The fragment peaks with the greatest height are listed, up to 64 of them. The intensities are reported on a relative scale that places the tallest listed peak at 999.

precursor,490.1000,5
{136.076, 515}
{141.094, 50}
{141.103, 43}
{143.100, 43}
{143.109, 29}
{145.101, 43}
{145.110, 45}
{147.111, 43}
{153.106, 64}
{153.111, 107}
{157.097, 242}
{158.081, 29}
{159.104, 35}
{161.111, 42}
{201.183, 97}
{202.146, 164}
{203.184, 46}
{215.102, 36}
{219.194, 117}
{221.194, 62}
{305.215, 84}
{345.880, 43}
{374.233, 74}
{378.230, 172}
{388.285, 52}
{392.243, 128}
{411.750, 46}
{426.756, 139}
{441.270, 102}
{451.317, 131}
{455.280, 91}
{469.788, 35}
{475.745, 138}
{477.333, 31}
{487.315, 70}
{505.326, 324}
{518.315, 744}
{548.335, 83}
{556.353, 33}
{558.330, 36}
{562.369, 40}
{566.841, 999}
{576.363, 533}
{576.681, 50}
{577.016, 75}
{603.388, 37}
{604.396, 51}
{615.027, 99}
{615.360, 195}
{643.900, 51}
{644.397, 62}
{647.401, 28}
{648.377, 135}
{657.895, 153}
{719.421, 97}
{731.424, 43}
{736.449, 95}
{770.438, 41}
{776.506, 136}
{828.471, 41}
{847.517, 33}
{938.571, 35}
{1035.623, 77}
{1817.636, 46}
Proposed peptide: (+304.21)-SLVDK(+304.21)YPPFSPK(+304.21)R 99%
PTMs: an iTRAQ 8-plex tag on the N-terminus, an iTRAQ 8-plex tag on K5 and an iTRAQ 8-plex tag on K12 | Calculated mass: 2445.4512 Da | Error: +5.1 ppm | Explained intensity: 64%
Labelled peaks:
{136.076, 515} <Y immonium>
{141.094, 50} <?>
{141.103, 43} <?>
{143.100, 43} <?>
{143.109, 29} <?>
{145.101, 43} <?>
{145.110, 45} <?>
{147.111, 43} <?>
{153.106, 64} <?>
{153.111, 107} <?>
{157.097, 242} <?>
{158.081, 29} <?>
{159.104, 35} <?>
{161.111, 42} <?>
{201.183, 97} <?>
{202.146, 164} <?>
{203.184, 46} <?>
{215.102, 36} <VD internal>
{219.194, 117} <?>
{221.194, 62} <?>
{305.215, 84} <intact tag>
{345.880, 43} <y6+++>
{374.233, 74} <?>
{378.230, 172} <y7+++>
{388.285, 52} <?>
{392.243, 128} <b1+>
{411.750, 46} <?>
{426.756, 139} <?>
{441.270, 102} <?>
{451.317, 131} <?>
{455.280, 91} <?>
{469.788, 35} <y5++>
{475.745, 138} <?>
{477.333, 31} <a2+>
{487.315, 70} <b2-H2O+>
{505.326, 324} <b2+>
{518.315, 744} <y6++>
{548.335, 83} <DK(+304.21) internal>
{556.353, 33} <?>
{558.330, 36} <y7-NH3++>
{562.369, 40} <?>
{566.841, 999} <y7++>
{576.363, 533} <b5++>
{576.681, 50} <y9+++>
{577.016, 75} <y9+++ 13C>
{603.388, 37} <?>
{604.396, 51} <b3+>
{615.027, 99} <y10+++>
{615.360, 195} <y10+++ 13C>
{643.900, 51} <?>
{644.397, 62} <?>
{647.401, 28} <VDK(+304.21) internal>
{648.377, 135} <y8++>
{657.895, 153} <b6++>
{719.421, 97} <b4+>
{731.424, 43} <?>
{736.449, 95} <?>
{770.438, 41} <?>
{776.506, 136} <?>
{828.471, 41} <?>
{847.517, 33} <?>
{938.571, 35} <y5+>
{1035.623, 77} <y6+>
{1817.636, 46} <?>

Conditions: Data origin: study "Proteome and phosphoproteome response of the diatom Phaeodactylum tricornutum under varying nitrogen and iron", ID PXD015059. The sample was taken from Phaeodactylum tricornutum. Recorded for this sample: material: cells; fraction: fraction 2. Instrument: LTQ Orbitrap Velos.